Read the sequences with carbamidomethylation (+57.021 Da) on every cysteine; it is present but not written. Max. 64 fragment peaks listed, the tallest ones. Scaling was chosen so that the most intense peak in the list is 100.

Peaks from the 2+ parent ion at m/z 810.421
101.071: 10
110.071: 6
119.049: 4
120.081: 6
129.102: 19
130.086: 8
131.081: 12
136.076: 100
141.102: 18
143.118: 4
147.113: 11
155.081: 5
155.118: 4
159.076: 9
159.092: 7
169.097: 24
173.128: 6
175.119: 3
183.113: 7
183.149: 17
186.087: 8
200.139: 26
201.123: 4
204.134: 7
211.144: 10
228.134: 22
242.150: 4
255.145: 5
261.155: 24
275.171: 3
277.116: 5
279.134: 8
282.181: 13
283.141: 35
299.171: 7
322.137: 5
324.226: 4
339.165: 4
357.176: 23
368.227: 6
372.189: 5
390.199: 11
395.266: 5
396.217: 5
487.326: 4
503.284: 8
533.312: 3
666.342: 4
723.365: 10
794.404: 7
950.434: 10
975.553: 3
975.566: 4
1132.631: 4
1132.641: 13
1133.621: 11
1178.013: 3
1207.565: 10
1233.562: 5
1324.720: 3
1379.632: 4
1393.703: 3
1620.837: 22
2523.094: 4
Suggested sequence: NIEMPTNYGILINK
Probability: 65%
Annotation:
129.10 y1-H2O
130.09 y1-NH3
136.08 imm. Y
147.11 y1
200.14 a2
228.13 b2
261.16 y2
339.17 b3-H2O
357.18 b3
487.33 y4
1132.63 y10

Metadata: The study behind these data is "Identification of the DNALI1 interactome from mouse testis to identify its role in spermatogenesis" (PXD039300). The analysed material came from Mus musculus. The sample: material: testis; genotype: wild type; treatment: anti-DNALI1 immunoprecipitation; extract: anti-DNALI1 immunoprecipitate; method: Orbitrap Fusion HCD DDA. Proteins were subjected to digestion with trypsin. Processing: isotope clusters collapsed and converted to charge 1; other peaks left as measured.